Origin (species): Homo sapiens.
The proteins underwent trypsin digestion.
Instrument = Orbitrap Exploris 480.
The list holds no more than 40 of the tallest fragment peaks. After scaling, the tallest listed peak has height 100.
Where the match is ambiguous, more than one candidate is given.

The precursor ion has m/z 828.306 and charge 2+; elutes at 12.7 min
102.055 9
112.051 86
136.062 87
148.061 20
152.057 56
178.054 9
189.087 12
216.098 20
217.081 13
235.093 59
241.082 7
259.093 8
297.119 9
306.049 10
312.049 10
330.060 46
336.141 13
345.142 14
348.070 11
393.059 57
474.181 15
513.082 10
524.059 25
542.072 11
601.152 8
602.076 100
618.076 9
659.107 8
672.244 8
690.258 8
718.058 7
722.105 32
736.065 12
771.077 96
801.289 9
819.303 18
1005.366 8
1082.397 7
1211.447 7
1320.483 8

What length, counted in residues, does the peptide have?
Residue count: 15.

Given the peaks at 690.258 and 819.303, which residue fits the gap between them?
They sit 129.045 apart, and that matches glutamate (E) (residue mass 129.043).

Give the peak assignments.
E immonium = 102.055, y1 = 148.061, b2 = 216.098, y2-H2O = 217.081, y2 = 235.093, y3 = 336.141, b3 = 345.142, b4 = 474.181, b6-H2O = 672.244, b6 = 690.258, b7-H2O = 801.289, b7 = 819.303, b9 = 1005.366, b12 = 1320.483

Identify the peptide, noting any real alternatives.
SQEESEEGEEDATSE
Match confidence: 0.99

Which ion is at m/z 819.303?
The signal at m/z 819.303 is annotated b7: the first 7 residues (SQEESEE), charge 1+.

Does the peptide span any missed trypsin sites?
None were missed.

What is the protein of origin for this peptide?
Secretogranin-1 (CHGB, P05060), residues 259 to 273.